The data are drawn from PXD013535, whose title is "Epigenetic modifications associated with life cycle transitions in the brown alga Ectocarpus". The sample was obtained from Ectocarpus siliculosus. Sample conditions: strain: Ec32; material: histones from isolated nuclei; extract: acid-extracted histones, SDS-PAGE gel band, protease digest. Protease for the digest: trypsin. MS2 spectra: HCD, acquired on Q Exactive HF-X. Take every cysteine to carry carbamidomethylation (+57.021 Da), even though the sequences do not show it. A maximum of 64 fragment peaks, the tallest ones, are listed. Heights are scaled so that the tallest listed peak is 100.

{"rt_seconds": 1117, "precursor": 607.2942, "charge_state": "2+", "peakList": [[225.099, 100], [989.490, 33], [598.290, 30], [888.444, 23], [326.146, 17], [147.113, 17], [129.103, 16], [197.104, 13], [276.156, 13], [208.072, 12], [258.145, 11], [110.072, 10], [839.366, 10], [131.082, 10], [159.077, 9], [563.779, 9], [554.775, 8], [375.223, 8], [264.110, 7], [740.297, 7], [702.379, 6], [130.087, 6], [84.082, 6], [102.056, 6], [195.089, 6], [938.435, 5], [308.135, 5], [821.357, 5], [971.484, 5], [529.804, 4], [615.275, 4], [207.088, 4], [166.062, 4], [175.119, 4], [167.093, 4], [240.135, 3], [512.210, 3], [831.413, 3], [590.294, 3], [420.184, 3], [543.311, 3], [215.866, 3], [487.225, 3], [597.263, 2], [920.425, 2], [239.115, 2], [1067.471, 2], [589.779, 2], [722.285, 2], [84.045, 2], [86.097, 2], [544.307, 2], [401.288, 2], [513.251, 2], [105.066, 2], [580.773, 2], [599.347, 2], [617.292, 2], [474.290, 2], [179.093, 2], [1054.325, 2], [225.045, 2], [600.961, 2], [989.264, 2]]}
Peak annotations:
  84.05 Imm-E-H2O
  84.08 Imm-K-NH3
  102.06 Imm-E
  110.07 Imm-H
  129.10 y1-H2O
  130.09 y1-NH3
  131.08 internal-TG-CO
  147.11 y1
  159.08 internal-TG
  197.10 a2
  207.09 b2-H2O
  225.10 b2
  239.12 internal-HT
  258.15 y2-H2O
  276.16 y2
  308.14 b3-H2O
  326.15 b3
  375.22 y3
  420.18 b9^2
  474.29 y4
  512.21 b5
  554.78 y11-H2O^2
  563.78 y11^2
  598.29 precursor-H2O^2
  702.38 y7
  722.29 b8-H2O
  740.30 b8
  821.36 b9-H2O
  839.37 b9
  888.44 y9
  920.43 b10-H2O
  938.44 b10
  971.48 y10-H2O
  989.49 y10
  1067.47 b11
Likeliest peptide: SHTGEGGNVVEK
Estimated confidence: 99%
Modified residues: none; Calculated monoisotopic mass: 1212.5735 Da; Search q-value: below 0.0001; Protein match: inositol-phosphate phosphatase (Esi_0006_0139, D8LQJ2); Position in protein: 259-270; Protein's organism: Ectocarpus siliculosus; Order taken from the database: G4-E5, G6-N8